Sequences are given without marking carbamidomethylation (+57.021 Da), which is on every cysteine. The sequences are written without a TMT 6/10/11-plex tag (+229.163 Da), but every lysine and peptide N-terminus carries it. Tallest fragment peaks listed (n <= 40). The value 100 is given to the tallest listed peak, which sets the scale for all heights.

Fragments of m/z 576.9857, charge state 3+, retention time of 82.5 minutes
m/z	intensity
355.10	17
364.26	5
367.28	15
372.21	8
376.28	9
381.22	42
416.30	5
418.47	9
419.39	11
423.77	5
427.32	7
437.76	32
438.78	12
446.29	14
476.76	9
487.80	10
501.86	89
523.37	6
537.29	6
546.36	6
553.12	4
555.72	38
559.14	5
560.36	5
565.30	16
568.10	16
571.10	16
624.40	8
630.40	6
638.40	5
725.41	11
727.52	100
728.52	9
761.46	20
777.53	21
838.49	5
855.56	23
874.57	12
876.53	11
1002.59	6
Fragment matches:
y3 +LQR 416.30
y5 +TL 630.40
y6 +P 727.52
y6^2+ 364.26
y7 +Q 855.56
b2 +CF 537.29
b3 +S 624.40
b4 +H 761.46
b4^2+ 381.22
b5 +L 874.57
b5^2+ 437.76
b6 +Q 1002.59
b6^2+ 501.86
y7-NH3 838.49
y7-H2O^2+ 419.39
p-H2O^3+ 571.10
y6 iso1 728.52
Best hit: CFSHLQPTLLQR [0.99]
Mods: only the fixed ones; Elemental formula: C74[13C]4H126N21[15N]O20S; Monoisotopic mass: 1727.9344 Da; Error: +0.5 ppm; Bond coverage: 7 of 11; Protein match: PHD finger protein 13 (PHF13, Q86YI8); Position in protein: 89-100; Residues the ladder does not order: C1-F2, T8-L9, L10-R12

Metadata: The sample analysed here came from Homo sapiens. Conditions of this sample: run type: fraction series; strain: Jurkat; material: cells; health: T-cell acute lymphoblastic leukemia cell line; time: 4 hours; tmt channels: vehicle (DMSO) x3, ALV1 1 µM, ALV2 1 µM; fraction: 17. Digested with trypsin. Acquisition: CID on Orbitrap Fusion Lumos. Fragment masses are of low resolution, good to about 0.5 m/z.